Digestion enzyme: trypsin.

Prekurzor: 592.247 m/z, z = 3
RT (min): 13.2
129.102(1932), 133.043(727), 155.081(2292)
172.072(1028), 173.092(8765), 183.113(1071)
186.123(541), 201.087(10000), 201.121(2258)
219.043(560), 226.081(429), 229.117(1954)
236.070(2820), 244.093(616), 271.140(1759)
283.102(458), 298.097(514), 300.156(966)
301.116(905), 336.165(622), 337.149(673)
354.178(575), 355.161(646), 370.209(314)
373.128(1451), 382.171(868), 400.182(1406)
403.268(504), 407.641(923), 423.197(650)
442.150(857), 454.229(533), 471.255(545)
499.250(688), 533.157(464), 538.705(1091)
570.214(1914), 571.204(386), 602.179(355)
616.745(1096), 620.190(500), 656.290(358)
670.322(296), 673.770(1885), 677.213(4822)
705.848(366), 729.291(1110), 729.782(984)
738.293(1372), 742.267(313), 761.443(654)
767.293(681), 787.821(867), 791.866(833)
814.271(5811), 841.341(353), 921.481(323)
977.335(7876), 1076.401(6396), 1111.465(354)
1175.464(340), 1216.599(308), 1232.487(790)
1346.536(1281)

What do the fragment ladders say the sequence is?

The precursor sits at m/z 592.247 with charge 3+, so the neutral mass is 1773.719 Da.

Reading the y ions from the C-terminus, with water plus a proton (19.018) as the start:
y2 236.070: +217.052 = a gap that may be C(+57.02) + G (this step gives no order)
y3 373.128: +137.058 = H
y4 533.157: +160.029 = C(+57.02)
y5 620.190: +87.033 = S
y6 677.213: +57.023 = G
y7 814.271: +137.058 = H
y8 977.335: +163.064 = Y
y9 1076.401: +99.066 = V
y10 1175.464: +99.063 = V
y11 1232.487: +57.023 = G
y12 1346.536: +114.049 = N
Last y ion to whole peptide (MH+): 428.19 = an open gap

b ladder, read from the N-terminal end, beginning with a proton (1.007):
b2 201.087: +200.080 = a gap that may be A + E (this step gives no order)
b3 300.156: +99.069 = V

Joining the ladders at b 300.156 and y 1346.536: 129.04 = E

Reading, N- to C-terminus: (200.080 Da)VENGVVYHGSC[Carbamidomethyl]H(217.052 Da) (unresolved stretches are given as masses).

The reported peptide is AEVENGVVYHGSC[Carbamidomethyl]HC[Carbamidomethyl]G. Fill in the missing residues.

200.080 Da is AE, whose residues add up to 200.080.
217.052 Da is C[Carbamidomethyl]G, whose residues add up to 217.052.
Its calculated mass is 1773.720 Da, and the precursor gives 1773.719.

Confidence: very strong, 99%
Peaks accounted for: imm. C(cam) (133.043); NG internal (172.072); a2 (173.092); b2 (201.087); EV-CO internal (201.121); EN-H2O internal (226.081); EV internal (229.117); y2 (236.070); EN internal (244.093); NGV internal (271.140); ENG-H2O internal (283.102); C[Carbamidomethyl]H internal (298.097); b3 (300.156); ENG internal (301.116); NGVV internal (370.209); y3 (373.128); VENG internal (400.182); y7 2+ (407.641); HGSC[Carbamidomethyl] internal (442.150); y4 (533.157); y9 2+ (538.705); y5-H2O (602.179); y11 2+ (616.745); y5 (620.190); y12 2+ (673.770); y6 (677.213); y13-H2O 2+ (729.291); y13-NH3 2+ (729.782); y13 2+ (738.293); y14 2+ (787.821); y7 (814.271); b15-H2O 2+ (841.341); y8 (977.335); y9 (1076.401); y10 (1175.464); y11 (1232.487); y12 (1346.536)